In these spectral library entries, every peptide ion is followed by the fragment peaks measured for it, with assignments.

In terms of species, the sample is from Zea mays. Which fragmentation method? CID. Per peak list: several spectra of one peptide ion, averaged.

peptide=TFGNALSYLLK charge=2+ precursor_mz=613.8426
221.125	26	a2
249.120	7	b2
270.174	6	?
306.139	6	b3
318.174	7	?
346.170	3	?
373.276	7	y3
389.246	8	?
417.244	4	?
475.189	5	?
491.216	8	b5
536.336	12	y4
553.291	3	?
563.308	5	y10^2
571.244	5	?
588.271	6	?
589.253	5	?
604.829	8	parent-H2O^2
606.280	6	?
623.367	39	y5
674.341	4	?
691.362	4	?
699.393	64	?
701.348	5	?
702.337	8	?
719.362	9	?
736.450	37	y6
807.486	30	y7
812.477	14	?
832.445	4	?
921.528	23	y8
959.546	5	?
961.522	12	y9-NH3
978.548	100	y9
989.520	5	?
1016.564	28	?
1125.622	6	y10
Probability correct: 99%

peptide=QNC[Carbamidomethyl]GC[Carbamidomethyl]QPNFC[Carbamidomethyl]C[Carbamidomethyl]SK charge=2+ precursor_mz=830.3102
352.119	6	?
386.107	11	b3-NH3
394.171	8	y3
443.126	18	b4-NH3
460.154	23	b4
512.145	7	?
554.197	18	y4
556.196	5	?
575.164	8	?
586.129	5	?
603.156	23	b5-NH3
620.183	10	b5
640.205	11	?
673.828	5	?
701.266	12	y5
709.252	10	y11^2
714.189	6	?
731.214	24	b6-NH3
815.310	4	y6
821.832	10	?
822.293	5	?
895.339	7	y7-NH3
912.357	100	y7
1023.394	11	y8-NH3
1040.416	11	y8
1089.372	5	b9-NH3
1200.431	4	y9
1257.462	5	y10
Probability correct: 99%

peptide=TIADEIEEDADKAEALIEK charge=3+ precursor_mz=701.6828
187.141	6	a2
215.135	4	b2
286.170	3	b3
401.193	3	b4
502.316	2	y4
530.239	4	b5
573.354	3	y5
666.328	4	y12^2
730.851	9	y13^2
773.432	4	y7
787.390	9	y14^2
851.910	8	y15^2
901.526	2	y8
909.425	21	y16^2
935.938	5	y17-H2O^2
944.942	100	y17^2
1001.990	3	?
1016.549	2	y9
1202.615	2	y11
Probability correct: 99%

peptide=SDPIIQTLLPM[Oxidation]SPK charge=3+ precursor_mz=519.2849
183.150	16	?
260.196	16	?
268.158	8	?
274.146	9	?
288.647	15	?
298.176	8	?
300.110	9	b3
301.114	11	?
310.208	10	?
313.184	18	y3-H2O
342.122	8	?
375.677	14	?
379.269	12	?
395.182	14	b4-H2O
404.685	8	?
412.912	11	?
413.204	12	b4
447.209	13	?
476.751	12	?
478.230	9	y4
494.292	9	?
509.277	14	?
511.282	33	y5-CH4SO
516.274	12	?
521.273	12	?
526.273	11	b5
534.273	9	?
543.234	12	?
559.373	9	?
570.307	13	?
575.276	100	y5
580.236	11	?
606.326	10	?
608.329	12	?
616.308	9	?
624.359	16	y6-CH4SO
626.273	11	?
631.369	11	?
645.380	9	?
648.273	8	?
648.339	9	?
654.357	8	b6
657.383	15	?
661.338	17	?
667.412	11	?
670.344	20	y6-H2O
672.451	9	?
688.357	80	y6
704.288	10	?
710.319	17	?
711.390	8	?
720.356	12	?
737.365	21	b7-H2O
747.391	12	?
755.374	26	b7
780.499	8	?
801.439	11	y7
822.451	11	?
850.456	10	b8-H2O
902.497	18	y8
903.485	8	y8 iso1
949.564	12	?
1012.536	10	y9-H2O
1030.523	14	y9
Probability correct: 99%